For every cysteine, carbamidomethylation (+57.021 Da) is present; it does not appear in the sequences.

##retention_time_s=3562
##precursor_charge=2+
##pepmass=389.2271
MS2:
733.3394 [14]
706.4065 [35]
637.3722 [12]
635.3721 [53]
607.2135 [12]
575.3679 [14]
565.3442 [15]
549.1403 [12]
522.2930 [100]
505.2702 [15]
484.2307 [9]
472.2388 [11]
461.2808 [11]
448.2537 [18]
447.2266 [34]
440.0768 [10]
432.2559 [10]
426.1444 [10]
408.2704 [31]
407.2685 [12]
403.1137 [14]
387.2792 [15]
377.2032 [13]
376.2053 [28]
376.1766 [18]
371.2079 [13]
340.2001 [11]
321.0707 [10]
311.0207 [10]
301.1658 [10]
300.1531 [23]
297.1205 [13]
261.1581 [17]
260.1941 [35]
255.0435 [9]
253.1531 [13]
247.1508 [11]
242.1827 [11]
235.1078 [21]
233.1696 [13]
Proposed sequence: AAIDFIK
Est. probability: 99%
Molecular formula: C37H60N8O10 | Calculated mass: 776.4432 Da | Precursor error: -4.6 ppm | Share of listed intensity explained: 38% | Backbone bonds with an ion: 5 of 6 | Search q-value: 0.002 | Taxon: Schizosaccharomyces pombe | Measured neutral mass: 776.440 Da
Interpreted peaks:
260.1941 y2
407.2685 y3
522.2930 y4
635.3721 y5
706.4065 y6
242.1827 y2-H2O
505.2702 y4-NH3
300.1531 internal AID

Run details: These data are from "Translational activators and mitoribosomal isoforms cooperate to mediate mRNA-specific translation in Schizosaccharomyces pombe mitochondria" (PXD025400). Organism(s): Schizosaccharomyces pombe 927. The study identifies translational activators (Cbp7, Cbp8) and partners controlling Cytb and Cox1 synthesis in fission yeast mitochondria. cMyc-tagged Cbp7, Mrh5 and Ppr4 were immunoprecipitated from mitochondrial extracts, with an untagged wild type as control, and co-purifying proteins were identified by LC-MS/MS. Experimental condition: material: mitochondria; extract: anti-cMyc immunoprecipitate. Protein cleavage by trypsin. What were the spectra measured on? timsTOF Pro.